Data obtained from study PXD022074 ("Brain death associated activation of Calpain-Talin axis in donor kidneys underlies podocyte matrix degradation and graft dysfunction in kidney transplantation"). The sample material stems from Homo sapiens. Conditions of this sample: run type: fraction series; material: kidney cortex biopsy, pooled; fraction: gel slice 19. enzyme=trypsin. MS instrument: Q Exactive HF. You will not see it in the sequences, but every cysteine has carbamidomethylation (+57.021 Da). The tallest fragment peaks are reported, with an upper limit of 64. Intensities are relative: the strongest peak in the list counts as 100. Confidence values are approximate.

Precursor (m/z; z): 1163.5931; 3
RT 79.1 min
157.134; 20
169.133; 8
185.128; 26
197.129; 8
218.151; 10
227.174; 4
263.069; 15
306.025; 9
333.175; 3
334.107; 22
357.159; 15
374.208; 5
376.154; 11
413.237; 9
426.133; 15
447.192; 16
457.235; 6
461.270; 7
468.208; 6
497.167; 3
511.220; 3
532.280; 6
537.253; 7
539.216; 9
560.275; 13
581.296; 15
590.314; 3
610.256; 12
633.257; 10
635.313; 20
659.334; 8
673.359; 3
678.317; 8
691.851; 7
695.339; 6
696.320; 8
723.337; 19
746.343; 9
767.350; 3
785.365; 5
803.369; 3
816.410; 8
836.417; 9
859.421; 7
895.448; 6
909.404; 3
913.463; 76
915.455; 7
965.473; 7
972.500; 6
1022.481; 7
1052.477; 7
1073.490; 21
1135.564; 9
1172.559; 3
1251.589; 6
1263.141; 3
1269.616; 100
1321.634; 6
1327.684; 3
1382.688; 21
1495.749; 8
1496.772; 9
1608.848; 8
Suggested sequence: ALIDM[Oxidation]YIEGIADLGEM[Oxidation]ILLLPVCPPEEKDAK
Match confidence: 0.99
Formula: C155H254N34O50S3
Calculated mass: 3487.7540 Da
Mass error: +1.0 ppm
Intensity explained: 82%
Backbone bonds with an ion: 20 of 30
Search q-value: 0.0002
Organism: Homo sapiens
Ion assignments:
* 218.151 = y2
* 333.175 = y3
* 461.270 = y4
* 590.314 = y5
* 816.410 = y7
* 913.463 = y8
* 457.235 = y8^2+
* 1073.490 = y9
* 537.253 = y9^2+
* 1172.559 = y10
* 1269.616 = y11
* 635.313 = y11^2+
* 1382.688 = y12
* 691.851 = y12^2+
* 1608.848 = y14
* 185.128 = b2
* 413.237 = b4
* 560.275 = b5
* 723.337 = b6
* 836.417 = b7
* 965.473 = b8
* 1022.481 = b9
* 1135.564 = b10
* 1321.634 = b12
* 895.448 = y8-H2O
* 1251.589 = y11-H2O
* 659.334 = b6-CH4SO
* 157.134 = a2
* 532.280 = a5
* 695.339 = a6
* 169.133 = PV-CO internal
* 197.129 = PV internal
* 227.174 = LI internal
* 263.069 = DM[Oxidation] internal
* 334.107 = GEM[Oxidation] internal
* 357.159 = PVC internal
* 374.208 = M[Oxidation]IL internal
* 376.154 = IDM[Oxidation] internal
* 426.133 = DM[Oxidation]Y internal
* 447.192 = LGEM[Oxidation] internal
* 539.216 = IDM[Oxidation]Y internal
* 581.296 = PPEEK internal
* 696.320 = PPEEKD internal